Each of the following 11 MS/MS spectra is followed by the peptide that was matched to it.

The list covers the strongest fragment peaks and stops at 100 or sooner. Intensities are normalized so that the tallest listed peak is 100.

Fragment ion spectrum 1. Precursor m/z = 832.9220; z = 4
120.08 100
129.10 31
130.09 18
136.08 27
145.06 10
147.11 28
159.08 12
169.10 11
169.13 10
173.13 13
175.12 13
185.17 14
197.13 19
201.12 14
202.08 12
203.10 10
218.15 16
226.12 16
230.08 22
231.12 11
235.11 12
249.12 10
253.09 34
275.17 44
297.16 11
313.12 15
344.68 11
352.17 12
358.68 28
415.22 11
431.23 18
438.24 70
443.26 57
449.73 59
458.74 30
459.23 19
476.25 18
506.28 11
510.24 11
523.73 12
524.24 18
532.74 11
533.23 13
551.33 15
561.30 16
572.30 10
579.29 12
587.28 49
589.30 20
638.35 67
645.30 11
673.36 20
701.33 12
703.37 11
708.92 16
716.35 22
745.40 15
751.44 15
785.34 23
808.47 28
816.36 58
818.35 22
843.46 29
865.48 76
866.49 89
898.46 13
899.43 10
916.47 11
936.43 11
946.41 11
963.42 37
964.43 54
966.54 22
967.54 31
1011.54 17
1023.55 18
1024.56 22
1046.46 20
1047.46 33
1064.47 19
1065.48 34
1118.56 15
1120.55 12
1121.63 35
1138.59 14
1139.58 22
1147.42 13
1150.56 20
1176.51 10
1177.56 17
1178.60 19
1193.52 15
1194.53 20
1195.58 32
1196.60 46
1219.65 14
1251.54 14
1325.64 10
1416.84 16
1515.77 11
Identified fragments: 147.11 y1, 218.15 y2, 443.26 y4, 572.30 y5, 673.36 y6, 843.46 y8, 1515.77 y14, 1150.56 y21(2+), 253.09 b2, 352.17 b3, 579.29 b5, 716.35 b6, 358.68 b6(2+), 415.22 b7(2+), 916.47 b8, 458.74 b8(2+), 1120.55 b20(2+), 129.10 y1-18, 130.09 y1-17, 201.12 y2-17, 1118.56 y21-64(2+), 898.46 b8-18, 899.43 b8-17, 449.73 b8-18(2+), 1011.54 b9-18, 506.28 b9-18(2+), 297.16 internal PQA, 120.08 immonium F
Potential peptides:
- DHVLNHLSIPAAC[Carbamidomethyl]FTHPEISM[Oxidation]VGLTEPQAK (0.99)
Measured neutral mass: 3327.659 Da

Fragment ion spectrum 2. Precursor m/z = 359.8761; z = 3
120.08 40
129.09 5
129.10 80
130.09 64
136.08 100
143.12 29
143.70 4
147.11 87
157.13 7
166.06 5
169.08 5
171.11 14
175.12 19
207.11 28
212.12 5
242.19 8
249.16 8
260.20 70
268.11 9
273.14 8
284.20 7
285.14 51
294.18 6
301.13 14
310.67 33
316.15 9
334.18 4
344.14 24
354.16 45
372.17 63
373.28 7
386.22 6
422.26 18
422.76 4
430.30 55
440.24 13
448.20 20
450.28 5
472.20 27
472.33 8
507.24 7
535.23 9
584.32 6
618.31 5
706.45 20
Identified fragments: 147.11 y1, 260.20 y2, 373.28 y3, 430.30 y4, 706.45 y6, 422.26 y7(2+), 372.17 b3, 535.23 b4, 129.10 y1-18, 130.09 y1-17, 242.19 y2-18, 354.16 b3-18, 207.11 a2, 507.24 a4, 143.12 internal IG-28, 171.11 internal IG, 273.14 internal HY-28, 284.20 internal IGL, 285.14 internal FH, 301.13 internal HY, 448.20 internal FHY, 120.08 immonium F, 136.08 immonium Y
Potential peptides:
- SFHYIGLLK (0.99)
Measured neutral mass: 1076.606 Da

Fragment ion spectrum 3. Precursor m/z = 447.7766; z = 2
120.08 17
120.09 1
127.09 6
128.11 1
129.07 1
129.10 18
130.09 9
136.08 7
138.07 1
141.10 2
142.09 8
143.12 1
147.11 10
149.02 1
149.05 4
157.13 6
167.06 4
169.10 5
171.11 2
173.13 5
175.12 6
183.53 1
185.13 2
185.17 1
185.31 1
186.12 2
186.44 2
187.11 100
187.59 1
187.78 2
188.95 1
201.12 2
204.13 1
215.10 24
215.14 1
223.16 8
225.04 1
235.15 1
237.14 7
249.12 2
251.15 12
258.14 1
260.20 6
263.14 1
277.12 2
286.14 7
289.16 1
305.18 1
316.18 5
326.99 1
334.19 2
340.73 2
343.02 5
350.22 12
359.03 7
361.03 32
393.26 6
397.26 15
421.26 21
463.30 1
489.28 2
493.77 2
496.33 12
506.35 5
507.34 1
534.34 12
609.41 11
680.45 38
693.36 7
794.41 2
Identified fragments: 147.11 y1, 260.20 y2, 397.26 y3, 496.33 y4, 609.41 y5, 680.45 y6, 340.73 y6(2+), 215.10 b2, 286.14 b3, 129.10 y1-18, 130.09 y1-17, 187.11 a2, 258.14 a3, 143.12 internal VA-28, 157.13 internal AL-28, 171.11 internal VA, 185.13 internal AL, 223.16 internal HI-28, 237.14 internal VH, 251.15 internal HI, 350.22 internal LVH, 421.26 internal ALVH, 463.30 internal LVHI
Potential peptides:
- DVALVHIK (0.99)
Measured neutral mass: 893.539 Da

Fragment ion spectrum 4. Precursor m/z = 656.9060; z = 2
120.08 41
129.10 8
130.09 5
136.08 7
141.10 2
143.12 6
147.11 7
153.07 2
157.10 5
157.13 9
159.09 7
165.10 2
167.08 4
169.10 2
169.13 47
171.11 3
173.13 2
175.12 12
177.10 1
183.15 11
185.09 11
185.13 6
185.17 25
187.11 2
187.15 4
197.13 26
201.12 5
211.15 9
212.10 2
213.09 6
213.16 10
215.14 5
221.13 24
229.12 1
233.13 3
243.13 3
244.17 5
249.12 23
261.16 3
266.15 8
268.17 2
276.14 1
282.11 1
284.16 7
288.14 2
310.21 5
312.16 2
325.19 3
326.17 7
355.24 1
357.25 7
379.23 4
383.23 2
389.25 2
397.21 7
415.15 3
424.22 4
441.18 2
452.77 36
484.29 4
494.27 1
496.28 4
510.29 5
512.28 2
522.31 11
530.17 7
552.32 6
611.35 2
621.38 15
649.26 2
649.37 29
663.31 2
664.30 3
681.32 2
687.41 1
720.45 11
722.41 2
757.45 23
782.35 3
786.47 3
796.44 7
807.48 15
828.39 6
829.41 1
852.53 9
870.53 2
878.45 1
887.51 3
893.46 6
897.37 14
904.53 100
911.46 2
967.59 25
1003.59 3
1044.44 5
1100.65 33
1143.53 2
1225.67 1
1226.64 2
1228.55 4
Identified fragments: 175.12 y1, 522.31 y4, 621.38 y5, 720.45 y6, 807.48 y7, 904.53 y8, 452.77 y8(2+), 1003.59 y9, 1100.65 y10, 213.16 b2, 310.21 b3, 887.51 y8-17, 185.17 a2, 266.15 internal VPS-18, 284.16 internal VPS, 383.23 internal VPSV, 120.08 immonium F
Potential peptides:
- LVPVPSVVTVFR (0.99)
Measured neutral mass: 1311.797 Da

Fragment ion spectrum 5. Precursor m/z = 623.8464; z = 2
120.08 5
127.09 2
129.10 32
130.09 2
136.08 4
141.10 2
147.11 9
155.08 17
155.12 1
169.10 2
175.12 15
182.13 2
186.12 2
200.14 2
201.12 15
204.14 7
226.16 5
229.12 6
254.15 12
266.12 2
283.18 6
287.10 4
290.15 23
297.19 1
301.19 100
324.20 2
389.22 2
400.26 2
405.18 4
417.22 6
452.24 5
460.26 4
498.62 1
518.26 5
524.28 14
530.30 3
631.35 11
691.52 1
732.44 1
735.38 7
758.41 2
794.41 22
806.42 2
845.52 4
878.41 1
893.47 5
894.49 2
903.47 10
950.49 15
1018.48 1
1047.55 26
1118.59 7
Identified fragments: 175.12 y1, 290.15 y2, 405.18 y3, 518.26 y4, 631.35 y5, 794.41 y6, 893.47 y7, 950.49 y8, 1047.55 y9, 524.28 y9(2+), 1118.59 y10, 200.14 b2, 297.19 b3, 182.13 b2-18, 254.15 internal PGV, 417.22 internal PGVY, 530.30 internal PGVYI, 136.08 immonium Y
Potential peptides:
- KAPGVYIIDDR (0.99)
Measured neutral mass: 1245.678 Da

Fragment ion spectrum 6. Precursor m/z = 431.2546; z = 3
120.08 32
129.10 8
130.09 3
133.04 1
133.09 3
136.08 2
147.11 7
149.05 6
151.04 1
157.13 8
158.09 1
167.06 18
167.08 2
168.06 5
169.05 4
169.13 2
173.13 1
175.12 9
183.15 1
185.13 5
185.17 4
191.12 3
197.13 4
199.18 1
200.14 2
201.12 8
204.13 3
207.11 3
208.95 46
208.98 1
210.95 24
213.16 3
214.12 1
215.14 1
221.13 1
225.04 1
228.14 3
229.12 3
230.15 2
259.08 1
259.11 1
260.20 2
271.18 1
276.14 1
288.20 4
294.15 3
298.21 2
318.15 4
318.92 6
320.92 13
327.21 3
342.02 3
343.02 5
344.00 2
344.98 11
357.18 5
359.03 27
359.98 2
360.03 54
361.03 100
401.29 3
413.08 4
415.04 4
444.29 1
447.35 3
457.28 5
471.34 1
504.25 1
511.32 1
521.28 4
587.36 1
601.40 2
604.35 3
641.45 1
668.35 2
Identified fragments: 147.11 y1, 294.15 y2, 521.28 y5, 668.35 y6, 185.13 b2, 298.21 b3, 511.32 b5, 129.10 y1-18, 130.09 y1-17, 230.15 y2-64, 276.14 y2-18, 457.28 y5-64, 504.25 y5-17, 604.35 y6-64, 157.13 a2, 120.08 immonium F
Potential peptides:
- AILVNIFGGIM[Oxidation]K (0.90)
Measured neutral mass: 1290.742 Da

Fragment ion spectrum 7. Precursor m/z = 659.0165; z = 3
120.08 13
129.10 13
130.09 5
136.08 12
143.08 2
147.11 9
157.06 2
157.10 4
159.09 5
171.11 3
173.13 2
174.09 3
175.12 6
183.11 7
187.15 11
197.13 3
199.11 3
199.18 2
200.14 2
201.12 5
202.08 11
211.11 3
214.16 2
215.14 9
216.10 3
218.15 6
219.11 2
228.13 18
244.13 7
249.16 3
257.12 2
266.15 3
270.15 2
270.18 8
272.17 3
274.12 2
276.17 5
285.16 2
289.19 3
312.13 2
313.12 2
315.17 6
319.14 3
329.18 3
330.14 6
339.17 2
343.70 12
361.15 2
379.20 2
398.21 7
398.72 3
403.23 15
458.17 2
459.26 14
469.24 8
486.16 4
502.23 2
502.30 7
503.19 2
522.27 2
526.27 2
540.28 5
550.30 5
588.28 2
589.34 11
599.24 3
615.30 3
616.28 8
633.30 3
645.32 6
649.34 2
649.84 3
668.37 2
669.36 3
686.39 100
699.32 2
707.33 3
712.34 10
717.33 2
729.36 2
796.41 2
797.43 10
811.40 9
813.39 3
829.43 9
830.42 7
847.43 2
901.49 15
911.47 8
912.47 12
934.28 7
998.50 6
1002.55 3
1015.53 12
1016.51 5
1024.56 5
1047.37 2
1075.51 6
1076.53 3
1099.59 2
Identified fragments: 147.11 y1, 218.15 y2, 289.19 y3, 403.23 y4, 502.30 y5, 589.34 y6, 686.39 y7, 343.70 y7(2+), 901.49 y9, 1015.53 y10, 228.13 b2, 315.17 b3, 633.30 b6, 847.43 b8, 129.10 y1-18, 130.09 y1-17, 201.12 y2-17, 668.37 y7-18, 669.36 y7-17, 797.43 y8-17, 398.72 y8-18(2+), 998.50 y10-17, 211.11 b2-17, 615.30 b6-18, 616.28 b6-17, 729.36 b7-17, 829.43 b8-18, 830.42 b8-17, 200.14 a2, 143.08 internal AA, 174.09 internal NS-28, 187.15 internal LT-28, 197.13 internal LT-18, 202.08 internal NS, 215.14 internal LT, 216.10 internal SQ, 257.12 internal NAA, 285.16 internal VNA, 312.13 internal NSQ-18, 319.14 internal NGF, 329.18 internal TIN, 330.14 internal NSQ, 398.21 internal PSVN, 469.24 internal PSVNA, 540.28 internal PSVNAA, 120.08 immonium F
Potential peptides:
- INSNGFLTINSQPSVNAAK (0.99)
Measured neutral mass: 1974.028 Da

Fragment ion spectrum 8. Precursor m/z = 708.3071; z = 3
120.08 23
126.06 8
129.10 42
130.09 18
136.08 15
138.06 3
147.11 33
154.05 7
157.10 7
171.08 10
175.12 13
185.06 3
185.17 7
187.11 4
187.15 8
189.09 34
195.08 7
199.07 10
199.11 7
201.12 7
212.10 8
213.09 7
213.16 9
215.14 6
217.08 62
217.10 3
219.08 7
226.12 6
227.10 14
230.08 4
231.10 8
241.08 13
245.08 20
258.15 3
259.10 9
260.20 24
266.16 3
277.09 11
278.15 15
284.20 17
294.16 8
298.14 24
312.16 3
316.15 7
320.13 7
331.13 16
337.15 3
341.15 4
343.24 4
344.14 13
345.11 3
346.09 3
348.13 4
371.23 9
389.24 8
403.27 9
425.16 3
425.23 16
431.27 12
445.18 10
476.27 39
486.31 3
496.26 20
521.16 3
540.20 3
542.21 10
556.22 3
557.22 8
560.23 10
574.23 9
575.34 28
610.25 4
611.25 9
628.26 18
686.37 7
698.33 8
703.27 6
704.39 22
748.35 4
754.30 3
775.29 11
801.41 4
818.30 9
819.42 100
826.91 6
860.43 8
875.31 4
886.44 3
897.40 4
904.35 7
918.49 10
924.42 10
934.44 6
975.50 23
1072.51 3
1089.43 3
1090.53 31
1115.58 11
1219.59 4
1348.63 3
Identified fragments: 147.11 y1, 260.20 y2, 389.24 y3, 476.27 y4, 575.34 y5, 704.39 y6, 819.42 y7, 918.49 y8, 975.50 y9, 1090.53 y10, 1219.59 y11, 1348.63 y12, 217.08 b2, 331.13 b3, 557.22 b5, 628.26 b6, 775.29 b7, 904.35 b8, 129.10 y1-18, 130.09 y1-17, 371.23 y3-18, 686.37 y6-18, 801.41 y7-18, 1072.51 y10-18, 199.07 b2-18, 540.20 b5-17, 610.25 b6-18, 611.25 b6-17, 189.09 a2, 157.10 internal GV, 187.11 internal VS, 199.11 internal PE-28, 212.10 internal NP, 219.08 internal AM[Oxidation], 227.10 internal PE, 231.10 internal EE-28, 241.08 internal EE-18, 245.08 internal ED, 259.10 internal EE, 277.09 internal M[Oxidation]E, 298.14 internal PEA, 316.15 internal EVS, 341.15 internal ENP, 344.14 internal VDE, 348.13 internal EAM[Oxidation], 445.18 internal PEAM[Oxidation], 521.16 internal M[Oxidation]EED
Potential peptides:
- SENPEAM[Oxidation]EEDGVDEVSEIK (0.99)
Measured neutral mass: 2121.899 Da

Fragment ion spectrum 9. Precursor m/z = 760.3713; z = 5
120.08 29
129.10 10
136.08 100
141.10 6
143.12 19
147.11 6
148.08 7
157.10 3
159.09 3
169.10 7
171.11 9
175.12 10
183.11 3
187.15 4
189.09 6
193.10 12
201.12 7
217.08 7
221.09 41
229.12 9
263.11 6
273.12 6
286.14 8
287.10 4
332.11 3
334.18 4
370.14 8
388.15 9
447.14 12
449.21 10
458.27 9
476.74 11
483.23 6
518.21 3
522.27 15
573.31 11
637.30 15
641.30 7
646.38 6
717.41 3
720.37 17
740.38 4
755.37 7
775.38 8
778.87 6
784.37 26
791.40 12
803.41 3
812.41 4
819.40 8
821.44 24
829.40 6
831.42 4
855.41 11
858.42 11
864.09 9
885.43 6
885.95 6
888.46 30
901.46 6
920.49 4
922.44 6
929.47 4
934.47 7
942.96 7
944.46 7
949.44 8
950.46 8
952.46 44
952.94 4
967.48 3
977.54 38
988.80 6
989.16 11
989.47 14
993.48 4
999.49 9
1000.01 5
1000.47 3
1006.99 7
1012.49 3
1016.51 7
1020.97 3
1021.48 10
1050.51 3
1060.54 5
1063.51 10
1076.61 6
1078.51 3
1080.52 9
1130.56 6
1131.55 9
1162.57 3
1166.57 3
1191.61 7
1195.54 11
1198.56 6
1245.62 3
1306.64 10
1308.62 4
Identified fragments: 175.12 y1, 522.27 y4, 637.30 y5, 784.37 y6, 855.41 y7, 952.46 y8, 476.74 y8(2+), 1080.52 y9, 1195.54 y10, 1308.62 y11, 1020.97 y17(2+), 1162.57 y20(2+), 775.38 y20(3+), 901.46 y24(3+), 950.46 y25(3+), 988.80 y26(3+), 221.09 b2, 334.18 b3, 449.21 b4, 949.44 b9, 1245.62 b23(2+), 458.27 y4-64, 573.31 y5-64, 720.37 y6-64, 888.46 y8-64, 1063.51 y9-17, 1131.55 y10-64, 1130.56 y20-64(2+), 778.87 b15-17(2+), 193.10 a2, 141.10 internal PA-28, 143.12 internal GL-28, 169.10 internal PA, 171.11 internal GL, 183.11 internal TV-18, 189.09 internal DT-28, 201.12 internal TV, 217.08 internal DT, 229.12 internal LD, 263.11 internal DF, 273.12 internal GNT, 286.14 internal GLD, 287.10 internal DGN, 388.15 internal DGNT, 120.08 immonium F, 136.08 immonium Y
Potential peptides:
- YGLDGNTIDFIGHAVALHTNDQHLDQPAFDTVM[Oxidation]R (0.99)
Protein match: Guanosine nucleotide diphosphate dissociation inhibitor 2 (GDI2, O24653)
Measured neutral mass: 3796.820 Da

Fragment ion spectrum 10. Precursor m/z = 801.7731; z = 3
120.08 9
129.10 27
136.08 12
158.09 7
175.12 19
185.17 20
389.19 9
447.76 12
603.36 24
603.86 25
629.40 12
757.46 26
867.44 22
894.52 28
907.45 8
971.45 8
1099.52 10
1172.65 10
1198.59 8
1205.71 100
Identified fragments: 175.12 y1, 629.40 y5, 757.46 y6, 894.52 y7, 447.76 y7(2+), 1205.71 y10, 603.36 y10(2+), 1099.52 b9, 1198.59 b10, 158.09 y1-17, 389.19 b3-17, 136.08 immonium Y, 603.86 y10(2+) isotope
Potential peptides:
- KYNATWYTAVPTIHQIILDR (0.90)
Measured neutral mass: 2402.297 Da

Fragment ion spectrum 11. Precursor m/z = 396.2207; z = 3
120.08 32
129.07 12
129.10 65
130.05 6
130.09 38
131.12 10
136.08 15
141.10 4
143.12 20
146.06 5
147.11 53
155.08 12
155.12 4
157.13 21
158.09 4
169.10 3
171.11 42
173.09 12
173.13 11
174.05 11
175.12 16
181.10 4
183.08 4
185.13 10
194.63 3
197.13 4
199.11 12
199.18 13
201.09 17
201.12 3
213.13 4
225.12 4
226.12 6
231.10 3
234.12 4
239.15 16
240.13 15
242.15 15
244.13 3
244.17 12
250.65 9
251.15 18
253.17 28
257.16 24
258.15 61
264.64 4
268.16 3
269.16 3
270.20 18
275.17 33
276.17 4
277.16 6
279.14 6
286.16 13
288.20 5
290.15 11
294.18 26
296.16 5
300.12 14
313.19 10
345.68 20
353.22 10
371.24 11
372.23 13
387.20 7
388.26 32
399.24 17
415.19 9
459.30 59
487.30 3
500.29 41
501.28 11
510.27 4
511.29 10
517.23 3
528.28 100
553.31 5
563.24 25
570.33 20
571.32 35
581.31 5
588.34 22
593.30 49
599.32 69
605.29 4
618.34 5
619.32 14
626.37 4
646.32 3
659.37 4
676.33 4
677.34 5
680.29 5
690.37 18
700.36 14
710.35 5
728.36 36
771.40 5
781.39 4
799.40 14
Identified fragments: 147.11 y1, 275.17 y2, 388.26 y3, 194.63 y3(2+), 459.30 y4, 588.34 y5, 659.37 y6, 270.20 b2, 399.24 b3, 528.28 b4, 264.64 b4(2+), 599.32 b5, 728.36 b6, 799.40 b7, 129.10 y1-18, 130.09 y1-17, 257.16 y2-18, 258.15 y2-17, 570.33 y5-18, 286.16 y5-17(2+), 771.40 y7-17, 253.17 b2-17, 510.27 b4-18, 581.31 b5-18, 710.35 b6-18, 781.39 b7-18, 371.24 a3, 500.29 a4, 571.32 a5, 700.36 a6, 157.13 internal AL-28, 173.09 internal EA-28, 183.08 internal EA-18, 185.13 internal AL, 201.09 internal EA, 242.15 internal LQ, 313.19 internal ALQ
Potential peptides:
- LREEAEALQK (0.99)
Measured neutral mass: 1185.640 Da

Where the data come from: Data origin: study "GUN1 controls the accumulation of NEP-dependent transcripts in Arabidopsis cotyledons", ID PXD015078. Sample source (organism): Arabidopsis thaliana. The proteins underwent trypsin digestion. Acquisition instrument: Q Exactive.